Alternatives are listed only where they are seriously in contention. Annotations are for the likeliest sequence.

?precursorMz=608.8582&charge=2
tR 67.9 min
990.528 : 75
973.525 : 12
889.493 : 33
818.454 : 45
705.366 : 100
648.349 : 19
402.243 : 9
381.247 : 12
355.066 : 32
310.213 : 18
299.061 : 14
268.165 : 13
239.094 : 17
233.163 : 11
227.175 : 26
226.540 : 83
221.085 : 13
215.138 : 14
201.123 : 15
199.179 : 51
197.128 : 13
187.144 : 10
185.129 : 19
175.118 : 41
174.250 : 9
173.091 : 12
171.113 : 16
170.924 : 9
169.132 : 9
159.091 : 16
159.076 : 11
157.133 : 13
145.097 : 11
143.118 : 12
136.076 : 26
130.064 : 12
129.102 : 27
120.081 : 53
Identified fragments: 175.118 is y1 +R; 648.349 is y5; 705.366 is y6 +G; 818.454 is y7 +L; 889.493 is y8 +A; 990.528 is y9 +T; 227.175 is b2 +LL; 310.213 is b3-H2O; 381.247 is b4-H2O; 199.179 is a2; 143.118 is int. LG-CO; 145.097 is int. TA-CO; 157.133 is int. AL-CO; 171.113 is int. LG; 173.091 is int. TA; 185.129 is int. AL; 187.144 is int. LT-CO; 197.128 is int. LT-H2O; 215.138 is int. LT
ID: LLTALGLTMQR
Match probability: 0.99
Not ruled out: none close
Mods: none; Theoretical neutral mass: 1215.7009 Da; Error: +0.8 ppm; Cleavages seen: 6 of 10; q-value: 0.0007; Precursor neutral mass: 1215.702 Da; Order not fixed by the main ion series: L7-Q10

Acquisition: Sample conditions: material: tomb wall material. Digested with trypsin. The spectra come from Orbitrap Exploris 480, and fragmentation was by HCD.